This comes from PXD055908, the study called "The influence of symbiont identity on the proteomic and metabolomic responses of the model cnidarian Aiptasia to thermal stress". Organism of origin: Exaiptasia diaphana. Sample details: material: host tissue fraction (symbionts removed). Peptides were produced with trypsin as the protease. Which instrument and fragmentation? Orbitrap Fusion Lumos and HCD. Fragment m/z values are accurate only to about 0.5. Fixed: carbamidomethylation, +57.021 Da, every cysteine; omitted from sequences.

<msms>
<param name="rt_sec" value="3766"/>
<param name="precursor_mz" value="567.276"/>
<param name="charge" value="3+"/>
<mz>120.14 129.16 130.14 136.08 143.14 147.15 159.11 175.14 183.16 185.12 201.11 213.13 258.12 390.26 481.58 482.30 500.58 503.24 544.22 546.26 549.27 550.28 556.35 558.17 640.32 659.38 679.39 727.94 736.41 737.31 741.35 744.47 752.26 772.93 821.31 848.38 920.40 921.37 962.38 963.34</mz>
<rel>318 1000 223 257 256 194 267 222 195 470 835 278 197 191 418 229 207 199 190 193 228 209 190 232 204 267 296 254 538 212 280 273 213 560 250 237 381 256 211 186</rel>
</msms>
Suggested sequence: DLNDLECVTHLSQR [0.99]
Molecular formula: C69H114N22O26S | Theoretical neutral mass: 1698.7995 Da | Intensity explained: 27% | Cleavages seen: 8 of 13 | Order taken from the database: D1-L2, D4-E6, C7-V8, S12-Q13
Explained peaks: 175.14 [y1] | 201.11 [a2] | 390.26 [y3] | 500.58 [y8(2+)] | 503.24 [y4] | 556.35 [y9-18(2+)] | 640.32 [y5] | 679.39 [y11(2+)] | 736.41 [y12(2+)] | 741.35 [y6]